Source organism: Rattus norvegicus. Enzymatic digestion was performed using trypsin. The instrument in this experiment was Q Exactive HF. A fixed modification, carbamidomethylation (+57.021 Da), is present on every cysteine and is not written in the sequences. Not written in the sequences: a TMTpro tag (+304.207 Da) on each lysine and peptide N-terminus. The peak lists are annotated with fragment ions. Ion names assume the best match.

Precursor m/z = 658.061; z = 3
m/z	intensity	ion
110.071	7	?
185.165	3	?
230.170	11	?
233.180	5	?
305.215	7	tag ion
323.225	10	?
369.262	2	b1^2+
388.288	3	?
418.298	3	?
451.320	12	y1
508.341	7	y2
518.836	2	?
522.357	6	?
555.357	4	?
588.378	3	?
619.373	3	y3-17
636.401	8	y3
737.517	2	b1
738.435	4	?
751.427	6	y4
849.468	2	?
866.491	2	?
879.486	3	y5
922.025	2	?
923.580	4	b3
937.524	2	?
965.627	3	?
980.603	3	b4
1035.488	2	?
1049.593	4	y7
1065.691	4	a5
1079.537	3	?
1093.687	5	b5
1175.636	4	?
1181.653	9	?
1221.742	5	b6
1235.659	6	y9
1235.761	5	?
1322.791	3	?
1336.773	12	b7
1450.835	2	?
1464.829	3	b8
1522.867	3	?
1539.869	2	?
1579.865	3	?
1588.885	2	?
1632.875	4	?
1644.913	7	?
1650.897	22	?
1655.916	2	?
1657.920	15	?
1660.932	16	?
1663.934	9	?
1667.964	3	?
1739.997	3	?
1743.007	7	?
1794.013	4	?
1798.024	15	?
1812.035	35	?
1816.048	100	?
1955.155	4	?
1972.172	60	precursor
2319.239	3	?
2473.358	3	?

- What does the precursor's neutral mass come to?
  1971.161 Da. Working: subtract the proton mass 1.00728 from the m/z, then multiply by 3.

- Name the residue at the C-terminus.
  Lysine, written K.

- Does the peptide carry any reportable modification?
  Yes, it bears deamidation on N7.

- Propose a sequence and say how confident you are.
  KGEGLQN[+0.9840]QGK
Estimated probability: 99%